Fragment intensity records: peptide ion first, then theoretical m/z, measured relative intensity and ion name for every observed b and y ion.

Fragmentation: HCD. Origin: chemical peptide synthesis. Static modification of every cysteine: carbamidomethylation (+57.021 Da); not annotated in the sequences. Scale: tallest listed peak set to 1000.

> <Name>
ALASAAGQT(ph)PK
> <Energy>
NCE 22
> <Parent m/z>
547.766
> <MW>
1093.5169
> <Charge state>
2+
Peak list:
(147.1128 50) (y1)
(185.1284 680) (b2)
(244.1656 40) (y2)
(256.1656 330) (b3)
(343.1976 160) (b4)
(376.6706 50) (y7^2)
(414.2347 210) (b5)
(420.1866 80) (y8^2)
(425.1796 50) (y3)
(455.7051 390) (y9^2)
(485.2718 180) (b6)
(512.2472 80) (y10^2)
(553.2382 30) (y4)
(610.2596 640) (y5)
(681.2968 800) (y6)
(752.3339 470) (y7)
(839.3658 780) (y8)
(910.4030 1000) (y9)

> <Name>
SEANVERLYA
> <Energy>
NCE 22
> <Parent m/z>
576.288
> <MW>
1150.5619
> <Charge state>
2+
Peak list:
(217.0819 700) (b2)
(253.1183 500) (y2)
(288.1190 270) (b3)
(366.2024 50) (y3)
(393.6907 150) (b7^2)
(402.1619 180) (b4)
(432.7323 20) (y7^2)
(450.2327 390) (b8^2)
(468.2509 190) (y8^2)
(501.2303 250) (b5)
(522.3035 160) (y4)
(531.7643 630) (b9^2)
(532.7722 30) (y9^2)
(630.2729 50) (b6)
(651.3461 740) (y5)
(750.4145 310) (y6)
(786.3741 160) (b7)
(864.4574 460) (y7)
(899.4581 1000) (b8)
(935.4945 820) (y8)
(1062.5215 50) (b9)

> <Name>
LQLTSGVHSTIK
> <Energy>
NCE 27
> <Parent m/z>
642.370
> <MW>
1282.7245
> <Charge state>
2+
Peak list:
(147.1128 70) (y1)
(242.1499 1000) (b2)
(260.1969 23) (y2)
(355.2340 209) (b3)
(361.2445 23) (y3)
(448.2766 93) (y4)
(456.2816 70) (b4)
(521.7982 233) (y10^2)
(585.3355 116) (y5)
(585.8275 163) (y11^2)
(684.4039 23) (y6)
(741.4254 163) (y7)
(828.4574 302) (y8)
(836.4625 47) (b8)
(929.5051 604) (y9)
(1042.5891 977) (y10)
(1137.6262 47) (b11)

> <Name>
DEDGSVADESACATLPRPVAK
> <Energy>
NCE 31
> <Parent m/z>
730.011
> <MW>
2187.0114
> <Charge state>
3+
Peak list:
(147.1128 80) (y1)
(159.1128 40) (y3^2)
(218.1499 80) (y2)
(245.0768 670) (b2)
(360.1038 210) (b3)
(414.2711 110) (y4)
(417.1252 60) (b4)
(504.1573 120) (b5)
(556.8159 100) (y10^2)
(570.3722 70) (y5)
(592.3344 90) (y11^2)
(635.8505 160) (y12^2)
(667.4250 1000) (y6)
(700.3718 230) (y13^2)
(757.8852 290) (y14^2)
(780.5090 280) (y7)
(793.4037 620) (y15^2)
(842.9380 230) (y16^2)
(881.5567 440) (y8)
(886.4540 80) (y17^2)
(914.9647 170) (y18^2)
(952.5938 430) (y9)
(972.4782 230) (y19^2)
(1112.6245 430) (y10)
(1183.6616 170) (y11)
(1270.6936 240) (y12)
(1399.7362 50) (y13)
(1514.7632 70) (y14)
(1585.8003 50) (y15)

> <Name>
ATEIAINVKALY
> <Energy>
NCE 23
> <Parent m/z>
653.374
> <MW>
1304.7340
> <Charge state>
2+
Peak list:
(173.0921 200) (b2)
(182.0812 930) (y1)
(295.1652 280) (y2)
(302.1347 590) (b3)
(366.2024 60) (y3)
(415.2187 500) (b4)
(470.7767 80) (b9^2)
(486.2558 620) (b5)
(494.2973 340) (y4)
(502.8106 60) (y9^2)
(506.2953 720) (b10^2)
(562.8373 370) (b11^2)
(567.3319 190) (y10^2)
(593.3657 180) (y5)
(599.3399 330) (b6)
(617.8557 40) (y11^2)
(707.4086 710) (y6)
(713.3828 70) (b7)
(812.4512 190) (b8)
(820.4927 790) (y7)
(891.5298 1000) (y8)
(940.5462 80) (b9)
(1004.6139 310) (y9)
(1011.5833 850) (b10)
(1124.6674 650) (b11)
(1133.6565 130) (y10)

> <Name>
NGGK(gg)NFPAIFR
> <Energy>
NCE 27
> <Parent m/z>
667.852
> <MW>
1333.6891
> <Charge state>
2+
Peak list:
(172.0717 50) (b2)
(175.1190 130) (y1)
(229.0931 30) (b3)
(322.1874 310) (y2)
(435.2714 100) (y3)
(471.2310 150) (b4)
(506.3085 120) (y4)
(553.8089 140) (y8^2)
(582.3196 190) (y9^2)
(585.2739 70) (b5)
(603.3613 1000) (y5)
(610.8304 980) (y10^2)
(732.3423 200) (b6)
(750.4297 370) (y6)
(864.4727 670) (y7)
(900.4323 40) (b8)
(1013.5163 90) (b9)
(1106.6106 40) (y8)
(1160.5847 50) (b10)
(1163.6320 40) (y9)

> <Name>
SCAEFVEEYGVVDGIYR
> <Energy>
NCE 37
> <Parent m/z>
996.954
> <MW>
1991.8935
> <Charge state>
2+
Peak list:
(175.1190 230) (y1)
(248.0699 280) (b2)
(319.1071 230) (b3)
(338.1823 80) (y2)
(448.1497 160) (b4)
(451.2664 20) (y3)
(508.2878 1000) (y4)
(595.2181 40) (b5)
(623.3148 90) (y5)
(694.2865 10) (b6)
(722.3832 110) (y6)
(821.4516 60) (y7)
(878.4730 250) (y8)
(1041.5364 270) (y9)
(1170.5790 180) (y10)
(1299.6216 300) (y11)
(1398.6899 180) (y12)
(1545.7584 90) (y13)
(1674.8010 40) (y14)
(1745.8381 20) (y15)

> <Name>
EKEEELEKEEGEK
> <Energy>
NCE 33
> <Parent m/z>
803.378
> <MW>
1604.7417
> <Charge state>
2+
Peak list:
(147.1128 455) (y1)
(258.1448 439) (b2)
(276.1554 121) (y2)
(333.1768 651) (y3)
(387.1874 667) (b3)
(444.2033 167) (b7^2)
(462.2195 515) (y4)
(516.2300 212) (b4)
(545.7668 45) (y9^2)
(591.2620 576) (y5)
(610.2881 91) (y10^2)
(645.2726 121) (b5)
(665.8041 318) (b11^2)
(674.8094 485) (y11^2)
(719.3570 682) (y6)
(730.3254 227) (b12^2)
(738.8569 591) (y12^2)
(758.3567 227) (b6)
(848.3996 773) (y7)
(887.3993 258) (b7)
(961.4836 773) (y8)
(1015.4942 91) (b8)
(1090.5262 712) (y9)
(1144.5369 106) (b9)
(1219.5688 758) (y10)
(1273.5795 136) (b10)
(1330.6008 318) (b11)
(1348.6115 1000) (y11)
(1459.6434 136) (b12)